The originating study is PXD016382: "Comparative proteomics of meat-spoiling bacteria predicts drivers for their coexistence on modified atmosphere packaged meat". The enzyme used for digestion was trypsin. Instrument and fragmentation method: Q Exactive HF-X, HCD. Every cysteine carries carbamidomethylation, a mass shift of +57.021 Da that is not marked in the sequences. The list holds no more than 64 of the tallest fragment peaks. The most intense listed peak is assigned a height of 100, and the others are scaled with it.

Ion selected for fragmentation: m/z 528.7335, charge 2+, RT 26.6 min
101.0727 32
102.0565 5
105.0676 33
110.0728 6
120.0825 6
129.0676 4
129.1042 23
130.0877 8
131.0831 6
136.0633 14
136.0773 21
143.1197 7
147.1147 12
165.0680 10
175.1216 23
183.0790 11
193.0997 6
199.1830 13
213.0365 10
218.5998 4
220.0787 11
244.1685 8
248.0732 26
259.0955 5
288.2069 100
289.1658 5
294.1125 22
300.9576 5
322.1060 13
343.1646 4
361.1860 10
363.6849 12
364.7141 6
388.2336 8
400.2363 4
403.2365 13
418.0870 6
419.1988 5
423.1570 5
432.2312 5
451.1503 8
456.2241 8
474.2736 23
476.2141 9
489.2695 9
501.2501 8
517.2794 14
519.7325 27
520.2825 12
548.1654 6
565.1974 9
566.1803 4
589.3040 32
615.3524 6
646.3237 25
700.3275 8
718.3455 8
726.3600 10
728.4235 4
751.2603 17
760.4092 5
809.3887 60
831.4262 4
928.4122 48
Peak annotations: 175.12 (y1 +R) | 289.17 (y2 +N) | 388.23 (y3 +V) | 517.28 (y4 +E) | 646.32 (y5 +E) | 809.39 (y6 +Y) | 248.07 (b2 +SC) | 476.21 (y7-H2O 2+) | 220.08 (a2) | 343.16 (internal EVN) | 102.06 (imm(E)) | 136.08 (imm(Y))
Best candidate: SCYEEVNR
Match confidence: very high
Mods: only the fixed ones
Molecular formula: C42H65N13O17S
Calculated monoisotopic mass: 1055.4342 Da
Precursor error: +17.2 ppm
Explained intensity: 23%
Organism: Carnobacterium maltaromaticum
Observed mass: 1055.452 Da
Order not shown by the fragments: S1-C2